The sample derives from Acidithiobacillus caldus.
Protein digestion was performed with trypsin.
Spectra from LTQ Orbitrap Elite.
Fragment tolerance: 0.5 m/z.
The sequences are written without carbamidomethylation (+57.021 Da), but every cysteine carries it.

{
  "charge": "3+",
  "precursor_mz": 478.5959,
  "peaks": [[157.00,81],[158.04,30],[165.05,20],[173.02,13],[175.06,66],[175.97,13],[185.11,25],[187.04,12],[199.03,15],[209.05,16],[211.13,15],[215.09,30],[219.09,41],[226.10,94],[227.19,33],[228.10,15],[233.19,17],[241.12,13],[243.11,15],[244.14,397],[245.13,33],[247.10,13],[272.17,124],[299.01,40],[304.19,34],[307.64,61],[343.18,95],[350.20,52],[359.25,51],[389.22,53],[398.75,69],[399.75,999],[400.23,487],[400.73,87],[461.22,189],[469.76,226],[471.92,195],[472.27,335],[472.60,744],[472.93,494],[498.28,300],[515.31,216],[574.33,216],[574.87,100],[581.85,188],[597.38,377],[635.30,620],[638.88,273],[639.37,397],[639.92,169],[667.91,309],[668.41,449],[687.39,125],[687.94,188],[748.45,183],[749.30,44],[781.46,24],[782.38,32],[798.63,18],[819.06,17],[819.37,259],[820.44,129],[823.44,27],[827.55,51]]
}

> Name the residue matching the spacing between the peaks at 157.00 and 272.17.
The gap comes to 115.17. The residue that fits is aspartate (D), residue mass 115.03.

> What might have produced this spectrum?
VGDALRSPPPEAPK
Confidence: 0.95

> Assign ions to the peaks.
244.14,y2+
581.85,y11++
639.37,y12++
667.91,y13++
157.00,b2+
272.17,b3+
343.18,b4+
350.20,b7++
398.75,b8++
226.10,y2-H2O+
635.30,b13-H2O++
472.60,parent-H2O+++

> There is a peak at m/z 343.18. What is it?
m/z 343.18 corresponds to b4+, i.e. the first 4 residues (VGDA), charge 1+.